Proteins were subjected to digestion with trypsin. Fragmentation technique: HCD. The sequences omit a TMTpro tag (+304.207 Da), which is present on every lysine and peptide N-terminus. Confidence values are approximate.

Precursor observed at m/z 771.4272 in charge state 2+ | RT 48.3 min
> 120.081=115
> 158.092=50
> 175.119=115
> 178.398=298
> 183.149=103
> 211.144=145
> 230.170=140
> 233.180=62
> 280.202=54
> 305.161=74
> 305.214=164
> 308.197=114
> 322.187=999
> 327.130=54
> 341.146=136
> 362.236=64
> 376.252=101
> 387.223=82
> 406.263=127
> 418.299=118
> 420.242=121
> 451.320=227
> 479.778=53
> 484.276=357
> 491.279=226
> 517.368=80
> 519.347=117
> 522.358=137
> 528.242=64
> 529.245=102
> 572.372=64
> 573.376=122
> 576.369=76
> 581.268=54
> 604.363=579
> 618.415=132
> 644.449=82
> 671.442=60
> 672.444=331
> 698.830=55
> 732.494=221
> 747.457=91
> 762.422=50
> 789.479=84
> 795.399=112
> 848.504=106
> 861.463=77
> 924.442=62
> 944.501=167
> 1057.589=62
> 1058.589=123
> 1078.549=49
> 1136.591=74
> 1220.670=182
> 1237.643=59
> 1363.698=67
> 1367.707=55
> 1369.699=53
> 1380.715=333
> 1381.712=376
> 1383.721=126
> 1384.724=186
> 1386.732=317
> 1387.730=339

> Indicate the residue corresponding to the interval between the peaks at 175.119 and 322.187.
With a residue mass of 147.068, phenylalanine (F) matches the gap of 147.068.

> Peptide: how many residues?
It has 11 residues.

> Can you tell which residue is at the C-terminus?
R (arginine).

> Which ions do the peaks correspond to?
| m/z | ion |
|---|---|
| 175.119 | y1 +R |
| 322.187 | y2 +F |
| 581.268 | y5 +SGD |
| 795.399 | y7 +TL |
| 924.442 | y8 +E |
| 1136.591 | y10 +LV |
| 406.263 | b1 +T |
| 519.347 | b2 +L |
| 618.415 | b3 +V |
| 747.457 | b4 +E |
| 848.504 | b5 +T |
| 1220.670 | b9 |
| 158.092 | y1-NH3 |
| 305.161 | y2-NH3 |
| 762.422 | prec-H2O 2+ |
| 120.081 | imm(F) |
| 305.214 | whole tag |

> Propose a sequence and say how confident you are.
1. TLVETLSGDFR (99%)

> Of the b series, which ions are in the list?
b1, b2, b3, b4, b5 and b9.

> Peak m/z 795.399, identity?
The ion y7 gives the peak at m/z 795.399; it corresponds to the last 7 residues (TLSGDFR), charge 1+.